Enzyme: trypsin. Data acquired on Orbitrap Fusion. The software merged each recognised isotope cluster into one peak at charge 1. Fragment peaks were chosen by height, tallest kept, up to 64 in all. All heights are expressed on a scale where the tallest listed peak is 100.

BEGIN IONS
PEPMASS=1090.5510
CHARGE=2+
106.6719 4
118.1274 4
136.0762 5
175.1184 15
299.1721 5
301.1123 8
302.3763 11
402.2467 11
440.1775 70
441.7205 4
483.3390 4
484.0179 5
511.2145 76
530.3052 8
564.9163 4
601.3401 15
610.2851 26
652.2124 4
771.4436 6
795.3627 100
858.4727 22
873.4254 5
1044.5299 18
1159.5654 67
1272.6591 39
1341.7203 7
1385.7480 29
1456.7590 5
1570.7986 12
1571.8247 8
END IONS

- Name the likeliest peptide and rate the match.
  (pyro)-QVNDAVNALIDADSGLAQQVR, 0.99

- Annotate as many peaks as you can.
  175.1184 y1+, 402.2467 y3+, 530.3052 y4+, 601.3401 y5+, 771.4436 y7+, 858.4727 y8+, 1044.5299 y10+, 1159.5654 y11+, 1272.6591 y12+, 1385.7480 y13+, 1456.7590 y14+, 1570.7986 y15+, 440.1775 b4+, 511.2145 b5+, 610.2851 b6+, 795.3627 b8+, 299.1721 NAL internal, 301.1123 NDA internal

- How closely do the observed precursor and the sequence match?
  Error in ppm: +0.2 (calculated m/z 1090.5507).

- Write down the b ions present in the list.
  b4, b5, b6 and b8.

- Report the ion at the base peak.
  The ion at m/z 795.3627 is b8+, corresponding to the first 8 residues (QVNDAVNA), charge 1+.

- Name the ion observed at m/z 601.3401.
  You are looking at y5+ at m/z 601.3401, which corresponds to the last 5 residues (AQQVR), charge 1+.